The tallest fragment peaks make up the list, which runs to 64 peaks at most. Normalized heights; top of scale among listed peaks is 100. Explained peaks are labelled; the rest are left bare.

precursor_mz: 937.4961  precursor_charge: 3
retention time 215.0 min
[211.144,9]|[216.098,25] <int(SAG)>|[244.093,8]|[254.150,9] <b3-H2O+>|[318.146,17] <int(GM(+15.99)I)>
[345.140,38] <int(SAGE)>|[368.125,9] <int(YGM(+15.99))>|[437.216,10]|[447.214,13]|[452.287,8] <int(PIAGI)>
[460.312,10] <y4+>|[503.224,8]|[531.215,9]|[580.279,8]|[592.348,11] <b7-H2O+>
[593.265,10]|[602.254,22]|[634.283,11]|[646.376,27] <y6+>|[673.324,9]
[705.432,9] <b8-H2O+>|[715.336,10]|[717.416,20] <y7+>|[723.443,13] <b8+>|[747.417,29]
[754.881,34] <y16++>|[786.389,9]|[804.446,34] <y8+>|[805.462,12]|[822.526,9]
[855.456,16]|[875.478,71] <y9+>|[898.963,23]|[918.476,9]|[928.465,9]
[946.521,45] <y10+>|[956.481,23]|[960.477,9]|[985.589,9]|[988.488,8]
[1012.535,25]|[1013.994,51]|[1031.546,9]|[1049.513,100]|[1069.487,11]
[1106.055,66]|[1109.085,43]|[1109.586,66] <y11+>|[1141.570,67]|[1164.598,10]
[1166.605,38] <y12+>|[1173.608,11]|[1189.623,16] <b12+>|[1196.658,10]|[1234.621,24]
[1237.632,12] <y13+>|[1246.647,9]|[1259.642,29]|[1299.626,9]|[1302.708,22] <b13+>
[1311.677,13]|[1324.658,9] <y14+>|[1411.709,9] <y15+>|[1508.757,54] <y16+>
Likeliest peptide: LSAPIAGIVYGM(+15.99)IPSSAGYAASAGETLVK (prob. 0.99)
Mods: oxidation on M12; Precursor error: +3.3 ppm; Bond coverage: 14 of 28; Measured neutral mass: 2809.466 Da

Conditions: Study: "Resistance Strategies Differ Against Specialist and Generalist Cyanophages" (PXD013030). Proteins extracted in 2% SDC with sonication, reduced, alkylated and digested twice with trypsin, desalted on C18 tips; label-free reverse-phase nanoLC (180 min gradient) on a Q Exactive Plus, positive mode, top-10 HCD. The protease here was trypsin. The data were collected using HCD fragmentation.